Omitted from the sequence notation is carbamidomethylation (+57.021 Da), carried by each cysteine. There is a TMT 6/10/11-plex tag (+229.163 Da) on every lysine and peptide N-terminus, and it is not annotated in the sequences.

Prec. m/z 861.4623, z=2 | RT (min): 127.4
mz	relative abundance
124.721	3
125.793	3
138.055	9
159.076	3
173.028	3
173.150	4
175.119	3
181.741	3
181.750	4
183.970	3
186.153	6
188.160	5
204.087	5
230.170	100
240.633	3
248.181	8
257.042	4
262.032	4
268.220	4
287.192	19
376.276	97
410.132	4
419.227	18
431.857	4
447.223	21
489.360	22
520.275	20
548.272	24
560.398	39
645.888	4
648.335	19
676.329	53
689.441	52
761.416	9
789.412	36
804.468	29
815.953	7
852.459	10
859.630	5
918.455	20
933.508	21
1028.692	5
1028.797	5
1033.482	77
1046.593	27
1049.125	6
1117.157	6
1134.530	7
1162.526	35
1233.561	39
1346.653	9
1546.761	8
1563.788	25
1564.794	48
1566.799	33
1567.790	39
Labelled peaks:
y1 +K 376.276
y2 +L 489.360
y3 +A 560.398
y4 +E 689.441
y5 +D 804.468
y6 +E 933.508
y7 +L 1046.593
b1 +G 287.192
b2 +C 447.223
b3 +T 548.272
b4 +Q 676.329
b5 +L 789.412
b6 +E 918.455
b7 +D 1033.482
b8 +E 1162.526
b9 +A 1233.561
b10 +L 1346.653
a2 419.227
a3 520.275
a4 648.335
a5 761.416
a8 1134.530
parent-H2O 2+ 852.459
tag ion 230.170
Candidates, best first:
1. GCTQLEDEALK 0.99
Modified residues: only the fixed ones; Molecular formula: C67[13C]8H126N16[15N]2O25S; Monoisotopic mass: 1720.9071 Da; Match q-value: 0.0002

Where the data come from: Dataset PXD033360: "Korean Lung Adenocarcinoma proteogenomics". The biological source of the sample is Homo sapiens. The sample: material: lung tissue; clinical group: never-smoker lung adenocarcinoma without EGFR or ALK alteration; extract: tryptic peptides, high-pH reversed-phase fraction, global proteome; fraction: 19. For digestion, trypsin was used. Mass spectrometer Q Exactive, fragmentation HCD.